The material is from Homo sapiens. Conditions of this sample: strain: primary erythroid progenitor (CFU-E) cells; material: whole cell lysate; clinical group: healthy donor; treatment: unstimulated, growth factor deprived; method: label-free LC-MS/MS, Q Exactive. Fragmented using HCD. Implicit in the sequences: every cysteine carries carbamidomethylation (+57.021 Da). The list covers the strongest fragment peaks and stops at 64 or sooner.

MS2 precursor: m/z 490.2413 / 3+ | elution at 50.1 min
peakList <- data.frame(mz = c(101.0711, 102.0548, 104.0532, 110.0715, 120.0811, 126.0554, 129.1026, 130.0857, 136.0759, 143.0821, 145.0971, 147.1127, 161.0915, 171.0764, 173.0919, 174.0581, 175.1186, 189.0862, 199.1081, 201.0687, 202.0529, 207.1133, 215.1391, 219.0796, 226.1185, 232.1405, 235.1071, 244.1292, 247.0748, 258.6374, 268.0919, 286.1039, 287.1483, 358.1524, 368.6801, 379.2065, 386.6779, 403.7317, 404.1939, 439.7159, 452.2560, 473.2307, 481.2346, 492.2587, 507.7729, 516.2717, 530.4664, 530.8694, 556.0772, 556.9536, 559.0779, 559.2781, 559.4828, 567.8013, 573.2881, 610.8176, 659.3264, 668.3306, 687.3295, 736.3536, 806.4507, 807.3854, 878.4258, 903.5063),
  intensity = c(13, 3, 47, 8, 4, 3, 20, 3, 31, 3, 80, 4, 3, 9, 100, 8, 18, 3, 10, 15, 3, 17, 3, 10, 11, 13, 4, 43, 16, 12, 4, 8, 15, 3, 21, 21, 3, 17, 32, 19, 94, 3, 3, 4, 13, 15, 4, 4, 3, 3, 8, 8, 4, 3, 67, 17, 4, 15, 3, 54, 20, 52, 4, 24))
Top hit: (+42.01)-YQRTAAYGHFGR
Probability: 0.99
Theoretical neutral mass: 1467.7007 Da
Precursor mass error: +0.9 ppm
Backbone bonds with an ion: 8 of 11
Taxon: Homo sapiens
Precursor neutral mass: 1467.702 Da
Order not shown by the fragments: Y1-T4
Peak assignments: imm(Q) (101.0711) | imm(H) (110.0715) | imm(F) (120.0811) | imm(Y) (136.0759) | y1 (175.1186) | int. TAA-H2O (226.1185) | y2 (232.1405) | int. TAA (244.1292) | y4^2 (258.6374) | y5^2 (287.1483) | int. YGH (358.1524) | y6^2 (368.6801) | y3 (379.2065) | y7^2 (404.1939) | y8^2 (439.7159) | y9-H2O^2 (481.2346) | y4 (516.2717) | y5 (573.2881) | y6 (736.3536) | y7 (807.3854) | y8 (878.4258)